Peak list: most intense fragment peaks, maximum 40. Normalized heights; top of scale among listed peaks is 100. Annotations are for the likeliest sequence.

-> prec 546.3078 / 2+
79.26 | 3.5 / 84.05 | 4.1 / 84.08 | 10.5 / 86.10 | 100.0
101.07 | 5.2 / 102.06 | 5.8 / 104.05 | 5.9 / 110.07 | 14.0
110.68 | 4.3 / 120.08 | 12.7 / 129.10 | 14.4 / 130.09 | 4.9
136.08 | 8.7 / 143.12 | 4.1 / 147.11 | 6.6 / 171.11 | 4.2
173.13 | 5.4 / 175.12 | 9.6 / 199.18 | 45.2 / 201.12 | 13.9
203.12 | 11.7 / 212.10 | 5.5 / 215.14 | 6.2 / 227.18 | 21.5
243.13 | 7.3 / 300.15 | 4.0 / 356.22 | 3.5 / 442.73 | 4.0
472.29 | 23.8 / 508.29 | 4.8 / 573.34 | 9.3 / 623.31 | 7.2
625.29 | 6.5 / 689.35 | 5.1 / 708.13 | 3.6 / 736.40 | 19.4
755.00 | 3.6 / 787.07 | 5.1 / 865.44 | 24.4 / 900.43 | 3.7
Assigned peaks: 84.05 [imm. E-H2O], 86.10 [imm. L/I], 102.06 [imm. E], 136.08 [imm. Y], 173.13 [int. VT-CO], 175.12 [y1], 199.18 [a2], 201.12 [int. VT], 215.14 [int. LE-CO], 227.18 [b2], 243.13 [int. LE], 356.22 [b3], 472.29 [y4], 573.34 [y5], 736.40 [y6], 865.44 [y7]
Possible identities: {"LLEYTPVTR": 0.99}
PTMs: none
Molecular formula: C50H82N12O15
Theoretical neutral mass: 1090.6023 Da
Precursor error: -1.1 ppm
Share of listed intensity explained: 67%
Bonds covered: 5 of 8

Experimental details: The biological source of the sample is Dicentrarchus labrax. The sample: material: liver; time: 85 days of feeding. Digestion enzyme: trypsin. MS used: Q Exactive.